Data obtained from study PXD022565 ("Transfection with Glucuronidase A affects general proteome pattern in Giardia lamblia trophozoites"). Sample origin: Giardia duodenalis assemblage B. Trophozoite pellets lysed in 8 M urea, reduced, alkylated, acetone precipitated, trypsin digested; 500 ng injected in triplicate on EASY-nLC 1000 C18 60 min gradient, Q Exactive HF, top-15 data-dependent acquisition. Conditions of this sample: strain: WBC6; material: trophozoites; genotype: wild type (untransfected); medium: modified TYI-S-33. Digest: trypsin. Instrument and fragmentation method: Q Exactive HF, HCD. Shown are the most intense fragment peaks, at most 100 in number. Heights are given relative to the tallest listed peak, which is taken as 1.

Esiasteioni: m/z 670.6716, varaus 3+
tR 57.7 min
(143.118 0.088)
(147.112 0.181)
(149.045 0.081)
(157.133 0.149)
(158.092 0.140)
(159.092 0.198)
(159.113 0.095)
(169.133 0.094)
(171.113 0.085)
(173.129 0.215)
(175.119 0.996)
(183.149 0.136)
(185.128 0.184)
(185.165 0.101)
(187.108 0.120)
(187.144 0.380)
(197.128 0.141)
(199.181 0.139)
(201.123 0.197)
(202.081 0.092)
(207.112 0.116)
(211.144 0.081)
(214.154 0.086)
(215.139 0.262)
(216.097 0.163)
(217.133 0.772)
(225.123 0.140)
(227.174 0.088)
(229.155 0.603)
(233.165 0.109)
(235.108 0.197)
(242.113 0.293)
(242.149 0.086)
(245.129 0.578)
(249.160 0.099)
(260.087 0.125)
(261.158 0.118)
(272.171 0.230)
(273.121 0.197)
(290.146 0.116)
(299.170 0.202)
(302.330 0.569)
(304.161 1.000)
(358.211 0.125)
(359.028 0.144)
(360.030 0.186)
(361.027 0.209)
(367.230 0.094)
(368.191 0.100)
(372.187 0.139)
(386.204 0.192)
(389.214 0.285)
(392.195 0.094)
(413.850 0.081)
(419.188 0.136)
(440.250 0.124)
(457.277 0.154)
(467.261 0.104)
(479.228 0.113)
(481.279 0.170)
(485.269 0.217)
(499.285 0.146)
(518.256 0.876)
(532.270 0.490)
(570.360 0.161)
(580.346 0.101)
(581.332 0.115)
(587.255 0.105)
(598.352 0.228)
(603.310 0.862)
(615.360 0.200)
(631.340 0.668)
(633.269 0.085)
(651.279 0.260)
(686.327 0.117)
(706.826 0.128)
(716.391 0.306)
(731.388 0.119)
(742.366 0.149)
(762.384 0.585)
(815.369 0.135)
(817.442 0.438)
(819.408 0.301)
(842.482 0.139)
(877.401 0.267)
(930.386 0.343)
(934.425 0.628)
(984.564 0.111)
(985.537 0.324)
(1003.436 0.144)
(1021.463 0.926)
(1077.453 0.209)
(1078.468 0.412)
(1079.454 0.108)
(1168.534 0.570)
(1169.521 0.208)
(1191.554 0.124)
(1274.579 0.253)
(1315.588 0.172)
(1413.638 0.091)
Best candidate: VSQGLIPFFSGDMIEVDR (very high)
Mods: none; Molecular formula: C90H140N22O28S; Monoisotopic mass: 2008.9928 Da; Share of listed intensity explained: 39%; Bonds covered: 15 of 17; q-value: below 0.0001; Neutral mass: 2008.993 Da; Residues the ladder does not order: V1-S2, Q3-G4
Fragment annotation:
* 158.092 = y1-17
* 159.113 = a2
* 175.119 = y1
* 187.108 = b2
* 260.087 = SGD internal
* 273.121 = y2-17
* 290.146 = y2
* 299.170 = QGL internal
* 358.211 = IPF internal
* 372.187 = b4
* 386.204 = SQGL internal
* 389.214 = y3
* 392.195 = PFF internal
* 457.277 = a5
* 467.261 = b5-18
* 479.228 = PFFS internal
* 485.269 = b5
* 518.256 = y4
* 570.360 = a6
* 580.346 = b6-18
* 581.332 = b6-17
* 598.352 = b6
* 631.340 = y5
* 651.279 = PFFSGD internal
* 706.826 = y12^2
* 762.384 = y6
* 842.482 = b8
* 877.401 = y7
* 934.425 = y8
* 1003.436 = y9-18
* 1021.463 = y9
* 1168.534 = y10
* 1315.588 = y11